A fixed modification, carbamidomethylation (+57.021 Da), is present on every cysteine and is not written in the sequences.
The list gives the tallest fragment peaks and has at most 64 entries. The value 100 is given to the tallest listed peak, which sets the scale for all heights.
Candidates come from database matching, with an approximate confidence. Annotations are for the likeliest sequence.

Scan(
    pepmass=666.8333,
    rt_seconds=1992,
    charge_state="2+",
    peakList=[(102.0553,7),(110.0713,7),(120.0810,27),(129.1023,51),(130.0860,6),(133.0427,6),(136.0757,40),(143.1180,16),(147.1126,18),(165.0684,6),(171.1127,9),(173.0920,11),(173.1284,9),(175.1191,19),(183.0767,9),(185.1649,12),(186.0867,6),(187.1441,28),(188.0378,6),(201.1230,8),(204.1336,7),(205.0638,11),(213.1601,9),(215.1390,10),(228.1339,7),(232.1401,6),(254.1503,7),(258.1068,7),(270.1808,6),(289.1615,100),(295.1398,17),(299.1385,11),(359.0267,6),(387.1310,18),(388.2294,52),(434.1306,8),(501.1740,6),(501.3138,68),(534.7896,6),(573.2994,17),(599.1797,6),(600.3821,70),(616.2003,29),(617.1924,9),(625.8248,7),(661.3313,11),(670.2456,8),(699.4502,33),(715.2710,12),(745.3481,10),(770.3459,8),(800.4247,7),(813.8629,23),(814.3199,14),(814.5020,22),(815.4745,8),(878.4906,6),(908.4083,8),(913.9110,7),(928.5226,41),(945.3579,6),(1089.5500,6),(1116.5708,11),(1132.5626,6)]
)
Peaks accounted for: 175.1191 (y1 +R) | 232.1401 (y2 +G) | 289.1615 (y3 +G) | 388.2294 (y4 +V) | 501.3138 (y5 +L) | 600.3821 (y6 +V) | 699.4502 (y7 +V) | 928.5226 (y9 +ND) | 258.1068 (b3 +EAG) | 183.0767 (b2-H2O) | 387.1310 (b4-H2O) | 501.1740 (b5-H2O) | 616.2003 (b6-H2O) | 617.1924 (b6-NH3) | 715.2710 (b7-H2O) | 102.0553 (a1) | 173.0920 (a2) | 185.1649 (int(VL-CO)) | 205.0638 (int(GM(ox))) | 213.1601 (int(VL)) | 270.1808 (int(LVG)) | 434.1306 (int(GM(ox)ND))
Putative peptide: EAGM(ox)NDVVLVGGR (prob. 99%)
Theoretical neutral mass: 1331.6503 Da
Neutral mass: 1331.652 Da

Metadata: The protease used was trypsin.